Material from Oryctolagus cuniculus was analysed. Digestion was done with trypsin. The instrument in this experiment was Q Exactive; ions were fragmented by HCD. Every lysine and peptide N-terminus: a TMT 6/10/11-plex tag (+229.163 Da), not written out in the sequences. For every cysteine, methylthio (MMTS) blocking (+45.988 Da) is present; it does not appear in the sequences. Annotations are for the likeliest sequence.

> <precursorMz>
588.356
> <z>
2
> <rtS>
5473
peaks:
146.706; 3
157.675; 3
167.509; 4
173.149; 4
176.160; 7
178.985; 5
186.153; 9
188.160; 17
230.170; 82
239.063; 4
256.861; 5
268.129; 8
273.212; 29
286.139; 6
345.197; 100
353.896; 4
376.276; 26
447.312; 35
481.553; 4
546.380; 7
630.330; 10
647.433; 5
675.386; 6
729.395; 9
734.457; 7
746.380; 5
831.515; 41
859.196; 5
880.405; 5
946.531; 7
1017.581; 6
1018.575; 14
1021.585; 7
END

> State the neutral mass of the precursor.
1174.697 Da, found by subtracting 1.00728 from the m/z and multiplying the difference by 2.

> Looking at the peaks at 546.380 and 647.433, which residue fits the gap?
Subtraction gives 101.053, which matches the residue mass of threonine (T) (101.048).

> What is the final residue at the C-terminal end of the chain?
The residue is lysine (K).

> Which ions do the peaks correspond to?
376.28  y1
447.31  y2
546.38  y3
647.43  y4
734.46  y5
831.52  y6
345.20  b1
630.33  b4
729.40  b5
268.13  int PST-H2O
286.14  int PST
230.17  tag ion

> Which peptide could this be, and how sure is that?
DPSTVAK
Assignment confidence: confident

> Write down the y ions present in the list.
y1, y2, y3, y4, y5 and y6.

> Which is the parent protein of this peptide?
Glucose-6-phosphate isomerase (GPI, Q9N1E2), residues 235 to 241 (other genes whose proteins hold it: 1).